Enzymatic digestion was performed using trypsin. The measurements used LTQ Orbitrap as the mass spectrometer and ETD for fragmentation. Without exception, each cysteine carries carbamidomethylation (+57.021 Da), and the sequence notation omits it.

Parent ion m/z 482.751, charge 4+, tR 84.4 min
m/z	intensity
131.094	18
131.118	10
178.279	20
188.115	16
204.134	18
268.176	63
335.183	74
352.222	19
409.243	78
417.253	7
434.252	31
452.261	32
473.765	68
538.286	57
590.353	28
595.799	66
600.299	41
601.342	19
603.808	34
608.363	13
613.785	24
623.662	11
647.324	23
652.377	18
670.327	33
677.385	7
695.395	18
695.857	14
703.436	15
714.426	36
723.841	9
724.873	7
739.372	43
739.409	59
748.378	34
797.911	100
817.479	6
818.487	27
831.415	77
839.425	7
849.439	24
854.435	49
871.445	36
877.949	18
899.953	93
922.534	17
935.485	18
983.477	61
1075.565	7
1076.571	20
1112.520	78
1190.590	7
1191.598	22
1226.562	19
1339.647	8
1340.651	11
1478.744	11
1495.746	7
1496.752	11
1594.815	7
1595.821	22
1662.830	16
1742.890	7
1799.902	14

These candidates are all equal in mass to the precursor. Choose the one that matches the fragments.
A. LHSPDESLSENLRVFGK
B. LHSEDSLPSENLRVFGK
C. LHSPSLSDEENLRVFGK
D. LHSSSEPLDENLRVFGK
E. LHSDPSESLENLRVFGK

Answer: C
Series c and z, matched ions: 28 for A, 26 for B, 35 for C, 26 for D and 26 for E.

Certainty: 0.99
Assignments: 204.13 y2; 131.09 z1; 188.12 z2; 335.18 z3; 434.25 z4; 590.35 z5; 703.44 z6; 352.22 z6²⁺; 817.48 z7; 409.24 z7²⁺; 473.77 z8²⁺; 1075.57 z9; 538.29 z9²⁺; 1190.59 z10; 595.80 z10²⁺; 695.86 z12²⁺; 739.37 z13²⁺; 831.42 z15²⁺; 131.12 c1; 268.18 c2; 452.26 c4; 652.38 c6; 739.41 c7; 854.44 c8; 983.48 c9; 1112.52 c10; 1226.56 c11; 613.79 c11²⁺; 1339.65 c12; 670.33 c12²⁺; 1495.75 c13; 748.38 c13²⁺; 1594.82 c14; 797.91 c14²⁺; 871.45 c15²⁺; 899.95 c16²⁺; 818.49 z7+H; 1076.57 z9+H; 1191.60 z10+H; 1478.74 z13+H; 1662.83 z15+H; 1340.65 c12+i; 1496.75 c13+i